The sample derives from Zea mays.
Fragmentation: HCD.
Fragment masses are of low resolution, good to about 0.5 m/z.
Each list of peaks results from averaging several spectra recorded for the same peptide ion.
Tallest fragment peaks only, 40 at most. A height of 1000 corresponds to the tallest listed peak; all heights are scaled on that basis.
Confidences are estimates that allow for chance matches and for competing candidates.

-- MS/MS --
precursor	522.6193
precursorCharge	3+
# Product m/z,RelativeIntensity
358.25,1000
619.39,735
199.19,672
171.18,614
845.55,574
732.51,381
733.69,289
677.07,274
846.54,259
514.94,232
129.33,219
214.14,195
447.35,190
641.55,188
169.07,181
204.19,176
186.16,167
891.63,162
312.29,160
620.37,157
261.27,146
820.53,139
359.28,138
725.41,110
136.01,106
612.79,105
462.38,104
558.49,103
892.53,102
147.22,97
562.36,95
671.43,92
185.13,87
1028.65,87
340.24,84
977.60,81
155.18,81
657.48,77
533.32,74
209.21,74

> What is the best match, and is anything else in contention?
1) VNAGPVHAYVTVPGGK 99%

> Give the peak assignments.
Y immonium 136.01
y1 147.22
a2 or y2-H2O 186.16
y2 204.19
b2 214.14
y3 261.27
y4-H2O 340.24
y4 358.25
y4 isotope 359.28
y10++ 514.94
y6 558.49
y12++ 612.79
y13++ 641.55
y7 657.48
y14++ 677.07
y8 820.53
y9 891.63
y9 isotope 892.53
y10 1028.65

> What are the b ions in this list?
b2.

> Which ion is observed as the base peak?
m/z 358.25 is assigned as y4, that is, the last 4 residues (PGGK), charge 1+.

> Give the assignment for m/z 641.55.
Peak m/z 641.55 -> y13++: the last 13 residues (GPVHAYVTVPGGK), charge 2+.